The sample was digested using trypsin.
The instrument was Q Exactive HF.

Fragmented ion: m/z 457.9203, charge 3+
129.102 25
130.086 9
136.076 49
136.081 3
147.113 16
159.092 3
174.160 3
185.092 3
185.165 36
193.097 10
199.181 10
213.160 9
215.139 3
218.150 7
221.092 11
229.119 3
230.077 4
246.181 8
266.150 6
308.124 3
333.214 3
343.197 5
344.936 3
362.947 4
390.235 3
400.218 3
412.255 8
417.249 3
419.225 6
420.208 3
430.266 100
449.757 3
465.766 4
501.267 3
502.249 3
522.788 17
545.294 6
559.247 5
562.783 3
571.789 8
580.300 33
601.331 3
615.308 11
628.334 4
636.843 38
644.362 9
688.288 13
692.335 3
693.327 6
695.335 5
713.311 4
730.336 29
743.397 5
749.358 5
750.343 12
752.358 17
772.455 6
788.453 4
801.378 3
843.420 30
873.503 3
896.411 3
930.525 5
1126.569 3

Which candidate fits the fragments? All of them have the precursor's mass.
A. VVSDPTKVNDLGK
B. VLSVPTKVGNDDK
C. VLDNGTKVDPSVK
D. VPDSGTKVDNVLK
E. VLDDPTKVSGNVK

Choice C (VLDNGTKVDPSVK). The b and y ions that match come to 2 for A, 4 for B, 15 for C, 2 for D and 8 for E.

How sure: very strong
Fragment matches:
129.102  y1-H2O
130.086  y1-NH3
147.113  y1
185.092  int PS
185.165  a2
213.160  b2
229.119  int LD
230.077  int DN
246.181  y2
333.214  y3
343.197  int KVD
412.255  y4-H2O
430.266  y4
465.766  y9(2+)
522.788  y10(2+)
545.294  y5
571.789  y11-NH3(2+)
580.300  y11(2+)
628.334  y12-NH3(2+)
636.843  y12(2+)
644.362  y6
772.455  y7
873.503  y8
930.525  y9
1126.569  b11